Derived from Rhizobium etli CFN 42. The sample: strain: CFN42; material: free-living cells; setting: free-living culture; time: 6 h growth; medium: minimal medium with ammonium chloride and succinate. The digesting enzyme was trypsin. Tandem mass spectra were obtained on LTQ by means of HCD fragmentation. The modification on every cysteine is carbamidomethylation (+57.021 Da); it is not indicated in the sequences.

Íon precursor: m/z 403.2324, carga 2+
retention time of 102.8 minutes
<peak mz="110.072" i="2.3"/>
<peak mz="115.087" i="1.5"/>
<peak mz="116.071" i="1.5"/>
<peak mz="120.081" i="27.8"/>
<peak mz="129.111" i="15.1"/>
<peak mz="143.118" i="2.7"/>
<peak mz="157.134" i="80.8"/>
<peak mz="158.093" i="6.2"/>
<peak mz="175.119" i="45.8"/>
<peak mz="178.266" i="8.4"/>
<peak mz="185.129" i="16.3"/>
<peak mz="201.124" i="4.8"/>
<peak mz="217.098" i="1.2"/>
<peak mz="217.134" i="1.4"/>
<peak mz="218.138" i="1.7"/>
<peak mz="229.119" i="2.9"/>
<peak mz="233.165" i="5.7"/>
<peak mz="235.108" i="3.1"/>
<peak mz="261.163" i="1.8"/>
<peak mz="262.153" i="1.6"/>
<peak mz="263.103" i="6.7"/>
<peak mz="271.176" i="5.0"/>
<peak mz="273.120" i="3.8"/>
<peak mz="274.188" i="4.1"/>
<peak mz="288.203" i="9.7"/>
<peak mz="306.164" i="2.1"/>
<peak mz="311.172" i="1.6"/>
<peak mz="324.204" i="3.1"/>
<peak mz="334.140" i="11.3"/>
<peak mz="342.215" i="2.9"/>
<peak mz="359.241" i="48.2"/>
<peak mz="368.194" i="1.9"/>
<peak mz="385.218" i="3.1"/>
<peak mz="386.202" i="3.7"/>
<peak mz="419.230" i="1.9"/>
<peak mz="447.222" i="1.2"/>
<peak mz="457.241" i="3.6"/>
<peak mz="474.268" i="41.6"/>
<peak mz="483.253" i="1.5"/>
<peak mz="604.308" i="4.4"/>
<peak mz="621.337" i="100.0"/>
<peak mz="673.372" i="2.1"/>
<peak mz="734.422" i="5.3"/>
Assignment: ALFDAIR (0.99)
Molecular formula: C37H60N10O10
Error: +1.1 ppm
Matched intensity: 86%
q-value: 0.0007
Organism: Rhizobium etli
Neutral mass: 804.450 Da
Order taken from the database: none
Peak assignments:
175.119  y1+
288.203  y2+
359.241  y3+
474.268  y4+
621.337  y5+
311.172  y5++
734.422  y6+
185.129  b2+
447.222  b4+
158.093  y1-NH3+
271.176  y2-NH3+
342.215  y3-NH3+
457.241  y4-NH3+
604.308  y5-NH3+
157.134  a2+
419.230  a4+
233.165  internal LF-CO
235.108  internal FD-CO
261.163  internal LF
263.103  internal FD
334.140  internal FDA
120.081  immonium F